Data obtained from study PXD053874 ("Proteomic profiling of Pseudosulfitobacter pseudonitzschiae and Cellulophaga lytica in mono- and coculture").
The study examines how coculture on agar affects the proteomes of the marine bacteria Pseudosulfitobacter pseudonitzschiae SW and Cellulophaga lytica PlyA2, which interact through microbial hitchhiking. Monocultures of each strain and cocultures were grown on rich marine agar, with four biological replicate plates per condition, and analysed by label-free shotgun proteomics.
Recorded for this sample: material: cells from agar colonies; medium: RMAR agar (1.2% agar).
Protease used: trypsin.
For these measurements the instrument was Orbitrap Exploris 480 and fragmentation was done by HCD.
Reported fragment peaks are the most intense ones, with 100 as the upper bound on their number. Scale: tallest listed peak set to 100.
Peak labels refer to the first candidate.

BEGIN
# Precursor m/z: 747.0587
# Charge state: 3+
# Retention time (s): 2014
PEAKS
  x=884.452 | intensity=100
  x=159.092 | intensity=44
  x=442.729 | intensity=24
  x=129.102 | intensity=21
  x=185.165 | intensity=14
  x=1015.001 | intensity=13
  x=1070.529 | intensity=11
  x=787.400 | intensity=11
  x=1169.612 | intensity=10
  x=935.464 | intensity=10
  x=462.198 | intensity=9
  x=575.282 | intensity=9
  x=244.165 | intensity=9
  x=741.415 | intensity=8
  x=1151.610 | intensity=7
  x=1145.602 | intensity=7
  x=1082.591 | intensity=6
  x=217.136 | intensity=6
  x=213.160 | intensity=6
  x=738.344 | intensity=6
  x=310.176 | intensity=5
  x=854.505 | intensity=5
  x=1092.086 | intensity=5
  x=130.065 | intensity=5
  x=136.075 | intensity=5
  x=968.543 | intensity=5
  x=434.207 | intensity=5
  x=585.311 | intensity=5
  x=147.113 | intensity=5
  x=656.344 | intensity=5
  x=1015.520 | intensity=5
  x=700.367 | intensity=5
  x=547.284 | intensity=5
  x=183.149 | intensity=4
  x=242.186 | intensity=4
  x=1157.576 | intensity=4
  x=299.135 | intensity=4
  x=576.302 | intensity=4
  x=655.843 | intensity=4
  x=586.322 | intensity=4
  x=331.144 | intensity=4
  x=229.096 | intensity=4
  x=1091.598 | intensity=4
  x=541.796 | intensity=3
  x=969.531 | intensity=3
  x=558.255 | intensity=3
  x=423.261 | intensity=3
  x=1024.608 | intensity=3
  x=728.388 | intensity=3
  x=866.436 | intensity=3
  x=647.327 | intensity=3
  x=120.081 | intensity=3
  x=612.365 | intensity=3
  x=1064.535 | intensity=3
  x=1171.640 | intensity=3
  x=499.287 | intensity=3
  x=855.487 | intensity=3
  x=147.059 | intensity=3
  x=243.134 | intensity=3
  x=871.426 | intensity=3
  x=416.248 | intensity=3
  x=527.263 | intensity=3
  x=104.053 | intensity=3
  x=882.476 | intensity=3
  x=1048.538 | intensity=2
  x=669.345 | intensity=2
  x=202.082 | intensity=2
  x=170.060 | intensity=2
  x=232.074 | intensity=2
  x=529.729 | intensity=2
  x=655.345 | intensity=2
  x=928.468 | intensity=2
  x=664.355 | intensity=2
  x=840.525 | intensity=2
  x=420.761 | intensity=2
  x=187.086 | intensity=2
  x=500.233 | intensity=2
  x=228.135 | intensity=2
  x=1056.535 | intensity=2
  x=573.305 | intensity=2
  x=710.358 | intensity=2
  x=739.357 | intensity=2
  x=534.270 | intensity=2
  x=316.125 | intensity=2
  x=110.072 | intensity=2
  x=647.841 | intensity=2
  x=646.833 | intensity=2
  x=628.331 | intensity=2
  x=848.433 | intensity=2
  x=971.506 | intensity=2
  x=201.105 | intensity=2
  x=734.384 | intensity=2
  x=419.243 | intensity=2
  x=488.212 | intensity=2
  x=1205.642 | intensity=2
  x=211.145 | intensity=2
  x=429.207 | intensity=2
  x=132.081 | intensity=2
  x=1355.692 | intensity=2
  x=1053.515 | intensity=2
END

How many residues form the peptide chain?
Its length is 18 residues.

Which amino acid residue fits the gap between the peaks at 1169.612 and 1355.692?
The gap equals 186.080 and corresponds to tryptophan (W), which has a residue mass of 186.079.

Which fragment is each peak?
mz,ion
147.11,y1
310.18,y2
423.26,y3
586.32,y4
700.37,y5
787.40,y6
884.45,y7
442.73,y7^2
1070.53,y8
242.19,b2
499.29,b4
741.42,b6
854.51,b7
968.54,b8
1082.59,b9
541.80,b9^2
1169.61,b10
585.31,b10^2
1355.69,b11
129.10,y1-H2O
866.44,y7-H2O
1053.52,y8-NH3
419.24,b7-NH3^2
1151.61,b10-H2O
576.30,b10-H2O^2
669.35,b11-H2O^2
202.08,internal-NS
228.14,internal-LN
243.13,internal-LE
299.14,internal-PSN
316.13,internal-NNS
429.21,internal-LNNS
462.20,internal-PSNY
500.23,internal-EQLE
575.28,internal-PSNYL
738.34,internal-PSNYLY
136.08,imm. Y
159.09,imm. W

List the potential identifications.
{"LKEQLELNNSWPSNYLYK": "probable"}
Likely also present: QMYAHFNTTPISNTVDLMR (3+, m/z 747.03): y4 534.27, y6 734.38, y7 848.43, y8 935.46, y10 1145.60